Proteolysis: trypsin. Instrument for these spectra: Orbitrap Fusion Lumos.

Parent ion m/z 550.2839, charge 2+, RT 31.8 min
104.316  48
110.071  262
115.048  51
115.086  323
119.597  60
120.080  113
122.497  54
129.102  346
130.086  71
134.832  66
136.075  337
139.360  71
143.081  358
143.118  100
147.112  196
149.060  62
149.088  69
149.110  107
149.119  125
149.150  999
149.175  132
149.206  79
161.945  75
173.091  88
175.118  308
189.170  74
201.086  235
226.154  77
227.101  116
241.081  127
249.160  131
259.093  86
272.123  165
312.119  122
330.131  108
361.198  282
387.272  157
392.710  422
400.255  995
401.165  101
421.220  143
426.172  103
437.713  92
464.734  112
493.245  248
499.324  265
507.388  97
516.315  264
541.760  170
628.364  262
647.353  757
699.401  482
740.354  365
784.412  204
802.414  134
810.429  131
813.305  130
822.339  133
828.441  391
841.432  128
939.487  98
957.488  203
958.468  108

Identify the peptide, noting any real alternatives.
* AAEEAEVPGVK, high

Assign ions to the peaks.
* 147.112 = y1+
* 400.255 = y4+
* 499.324 = y5+
* 628.364 = y6+
* 699.401 = y7+
* 828.441 = y8+
* 957.488 = y9+
* 143.081 = b2+
* 272.123 = b3+
* 401.165 = b4+
* 129.102 = y1-H2O+
* 130.086 = y1-NH3+
* 810.429 = y8-H2O+
* 115.086 = a2+
* 312.119 = AEE-H2O internal
* 330.131 = AEE internal